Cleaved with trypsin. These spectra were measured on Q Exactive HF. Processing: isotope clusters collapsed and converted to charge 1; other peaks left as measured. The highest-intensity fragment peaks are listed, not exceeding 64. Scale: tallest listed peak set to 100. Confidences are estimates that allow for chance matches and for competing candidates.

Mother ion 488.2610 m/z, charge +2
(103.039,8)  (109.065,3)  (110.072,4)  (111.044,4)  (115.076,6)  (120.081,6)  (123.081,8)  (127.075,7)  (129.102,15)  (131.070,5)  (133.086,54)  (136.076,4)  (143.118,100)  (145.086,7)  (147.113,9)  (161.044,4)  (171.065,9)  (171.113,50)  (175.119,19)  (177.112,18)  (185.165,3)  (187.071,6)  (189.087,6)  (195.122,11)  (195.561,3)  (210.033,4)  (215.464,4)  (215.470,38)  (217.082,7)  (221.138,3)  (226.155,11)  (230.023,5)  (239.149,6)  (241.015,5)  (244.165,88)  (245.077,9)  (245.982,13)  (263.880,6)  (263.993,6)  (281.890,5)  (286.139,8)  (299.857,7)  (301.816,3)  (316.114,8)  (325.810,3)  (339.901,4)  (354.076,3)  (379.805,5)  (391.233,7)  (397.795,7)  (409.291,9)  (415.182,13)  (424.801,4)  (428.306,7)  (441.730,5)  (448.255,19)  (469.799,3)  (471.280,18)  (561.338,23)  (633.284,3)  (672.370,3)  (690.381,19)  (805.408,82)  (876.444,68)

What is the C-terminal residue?
The residue is lysine (K).

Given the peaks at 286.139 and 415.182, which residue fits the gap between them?
Gap 129.043: glutamate (E), residue mass 129.043.

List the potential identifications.
1) VADELGFPK (secure, 99%)

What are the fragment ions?
120.08  Imm-F
129.10  y1-H2O
143.12  a2
147.11  y1
171.11  b2
187.07  internal AD
217.08  internal DE-CO
226.16  y2-H2O
244.17  y2
245.08  internal DE
286.14  b3
316.11  internal ADE
391.23  y3
415.18  b4
448.26  y4
561.34  y5
672.37  y6-H2O
690.38  y6
805.41  y7
876.44  y8